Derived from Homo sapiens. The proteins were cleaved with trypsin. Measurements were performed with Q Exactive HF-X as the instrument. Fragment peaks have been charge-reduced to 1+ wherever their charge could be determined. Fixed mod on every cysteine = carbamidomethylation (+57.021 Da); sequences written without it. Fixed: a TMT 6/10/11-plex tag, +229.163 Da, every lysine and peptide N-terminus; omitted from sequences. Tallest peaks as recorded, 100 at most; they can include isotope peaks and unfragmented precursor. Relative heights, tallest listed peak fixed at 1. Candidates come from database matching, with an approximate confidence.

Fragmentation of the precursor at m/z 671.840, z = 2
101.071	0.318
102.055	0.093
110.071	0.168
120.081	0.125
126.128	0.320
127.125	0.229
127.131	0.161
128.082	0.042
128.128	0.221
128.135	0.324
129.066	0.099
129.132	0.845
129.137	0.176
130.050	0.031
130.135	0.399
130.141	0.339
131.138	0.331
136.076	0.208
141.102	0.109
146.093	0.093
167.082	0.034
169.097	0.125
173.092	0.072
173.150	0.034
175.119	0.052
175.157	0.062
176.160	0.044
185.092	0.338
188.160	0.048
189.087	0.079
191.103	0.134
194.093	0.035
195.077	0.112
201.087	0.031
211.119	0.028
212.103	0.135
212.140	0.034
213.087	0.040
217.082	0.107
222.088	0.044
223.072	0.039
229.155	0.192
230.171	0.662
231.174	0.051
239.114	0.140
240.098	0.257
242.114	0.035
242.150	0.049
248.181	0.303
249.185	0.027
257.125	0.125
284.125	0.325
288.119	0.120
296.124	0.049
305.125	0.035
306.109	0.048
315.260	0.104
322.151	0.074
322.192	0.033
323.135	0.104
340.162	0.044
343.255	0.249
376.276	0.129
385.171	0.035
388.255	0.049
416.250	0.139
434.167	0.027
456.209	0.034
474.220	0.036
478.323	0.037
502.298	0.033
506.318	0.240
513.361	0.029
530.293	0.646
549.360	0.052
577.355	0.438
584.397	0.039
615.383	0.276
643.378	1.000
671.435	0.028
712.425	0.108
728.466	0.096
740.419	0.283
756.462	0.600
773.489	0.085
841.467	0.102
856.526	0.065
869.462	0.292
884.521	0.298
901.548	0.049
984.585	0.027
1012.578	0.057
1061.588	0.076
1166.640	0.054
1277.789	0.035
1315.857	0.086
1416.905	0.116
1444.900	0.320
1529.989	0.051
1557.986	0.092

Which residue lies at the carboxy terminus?
A = alanine.

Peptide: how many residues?
Residues: 10.

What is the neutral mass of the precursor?
1341.665 Da; that is (m/z − 1.00728) times 2.

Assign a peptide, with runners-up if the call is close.
LYAYEPADTA, probability 99%

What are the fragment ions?
y2+ +TA	191.103
y5+ +PAD	474.220
b1+ +L	343.255
b2+ +Y	506.318
b3+ +A	577.355
b4+ +Y	740.419
b5+ +E	869.462
y2-H2O+	173.092
y3-H2O+	288.119
y5-H2O+	456.209
a1+	315.260
a2+	478.323
a3+	549.360
a4+	712.425
a5+	841.467
Imm-E	102.055
Imm-Y	136.076
cleaved tag	230.171
reporter	126.128
reporter	127.125
reporter	127.131
reporter	128.128
reporter	128.135
reporter	129.132
reporter	129.137
reporter	130.135
reporter	130.141
reporter	131.138
cleaved tag 13C	231.174

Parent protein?
Anterior gradient protein 2 homolog (AGR2, O95994), residues 149 to 158.

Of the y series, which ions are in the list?
y2 and y5.

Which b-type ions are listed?
b1, b2, b3, b4 and b5.

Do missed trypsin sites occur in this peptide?
No missed cleavages.